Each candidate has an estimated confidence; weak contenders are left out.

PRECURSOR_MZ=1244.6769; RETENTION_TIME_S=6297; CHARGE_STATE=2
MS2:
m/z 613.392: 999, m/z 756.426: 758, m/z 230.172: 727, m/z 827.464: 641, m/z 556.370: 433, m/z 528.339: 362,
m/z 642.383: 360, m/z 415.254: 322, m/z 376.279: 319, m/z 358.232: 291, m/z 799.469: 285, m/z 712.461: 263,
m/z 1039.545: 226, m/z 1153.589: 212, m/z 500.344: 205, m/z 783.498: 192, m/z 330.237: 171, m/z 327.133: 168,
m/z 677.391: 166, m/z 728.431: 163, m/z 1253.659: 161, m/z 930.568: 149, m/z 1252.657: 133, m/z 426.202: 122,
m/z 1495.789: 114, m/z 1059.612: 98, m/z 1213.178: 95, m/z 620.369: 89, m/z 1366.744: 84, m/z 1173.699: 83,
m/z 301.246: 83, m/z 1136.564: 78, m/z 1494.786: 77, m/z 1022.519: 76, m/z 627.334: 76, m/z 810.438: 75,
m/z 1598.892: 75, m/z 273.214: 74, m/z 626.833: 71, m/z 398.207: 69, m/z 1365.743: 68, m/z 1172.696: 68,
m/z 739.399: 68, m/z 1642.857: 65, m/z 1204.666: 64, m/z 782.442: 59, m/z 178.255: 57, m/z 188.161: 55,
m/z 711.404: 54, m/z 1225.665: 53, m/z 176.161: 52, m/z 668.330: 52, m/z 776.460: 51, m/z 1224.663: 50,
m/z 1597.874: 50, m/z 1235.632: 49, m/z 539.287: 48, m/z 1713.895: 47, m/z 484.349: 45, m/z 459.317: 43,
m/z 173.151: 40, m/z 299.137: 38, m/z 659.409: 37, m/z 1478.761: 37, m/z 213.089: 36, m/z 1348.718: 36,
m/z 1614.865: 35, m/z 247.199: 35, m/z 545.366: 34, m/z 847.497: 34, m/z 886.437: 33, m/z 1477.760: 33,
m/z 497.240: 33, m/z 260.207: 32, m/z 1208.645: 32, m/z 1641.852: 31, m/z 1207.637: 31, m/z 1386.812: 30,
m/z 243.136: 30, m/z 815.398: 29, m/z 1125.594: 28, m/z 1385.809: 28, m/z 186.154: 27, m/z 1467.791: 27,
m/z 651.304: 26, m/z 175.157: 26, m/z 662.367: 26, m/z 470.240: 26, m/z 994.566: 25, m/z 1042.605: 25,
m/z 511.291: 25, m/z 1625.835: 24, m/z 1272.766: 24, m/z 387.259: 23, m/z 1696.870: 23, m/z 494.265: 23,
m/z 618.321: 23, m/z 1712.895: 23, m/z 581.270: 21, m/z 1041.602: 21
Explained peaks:
  376.279 y1
  620.369 y3
  677.391 y4
  776.460 y5
  847.497 y6
  994.566 y7
  358.232 b1
  415.254 b2
  528.339 b3
  642.383 b4
  756.426 b5
  827.464 b6
  1039.545 b8
  1153.589 b9
  1252.657 b10
  1365.743 b11
  1494.786 b12
  1641.852 b13
  1712.895 b14
  459.317 y2-CH4SO
  556.370 y3-CH4SO
  613.392 y4-CH4SO
  712.461 y5-CH4SO
  783.498 y6-CH4SO
  930.568 y7-CH4SO
  1059.612 y8-CH4SO
  1172.696 y9-CH4SO
  1385.809 y11-CH4SO
  739.399 b5-NH3
  810.438 b6-NH3
  1022.519 b8-NH3
  1136.564 b9-NH3
  1235.632 b10-NH3
  1348.718 b11-NH3
  1477.760 b12-NH3
  330.237 a1
  387.259 a2
  500.344 a3
  728.431 a5
  799.469 a6
  1125.594 a9
  1224.663 a10
  213.089 internal PD
  243.136 internal LE
  327.133 internal PDN
  426.202 internal PDNV
  539.287 internal PDNVL
  668.330 internal PDNVLE
  230.172 tag ion
  1173.699 y9-CH4SO 13C
  1225.665 a10 13C
  1253.659 b10 13C
  1366.744 b11 13C
  1386.812 y11-CH4SO 13C
  1478.761 b12-NH3 13C
  1495.789 b12 13C
Rank 1: (+229.16)-QGLNNAPDNVLEFAVGPM(+15.99)K(+229.16)
Est. probability: 0.99
Modified residues: a TMT 6/10/11-plex tag on the N-terminus, oxidation on M18 and a TMT 6/10/11-plex tag on K19
Precursor error: +7.8 ppm
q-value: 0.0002
From protein: FAD linked oxidase domain protein (Dhaf_4383, B8FVI6)
Position in protein: 309-327
Species: Desulfitobacterium hafniense
Measured neutral mass: 2487.339 Da
Residues the ladder does not order: P7-D8, P17-M18

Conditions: Species: Desulfitobacterium hafniense DCB-2. Sample conditions: strain: DCB-2; material: cells; extract: OFF-Gel peptide fraction; fraction: 02. The enzyme used for digestion was trypsin. Spectra were acquired by HCD fragmentation; the instrument was Orbitrap Fusion Lumos.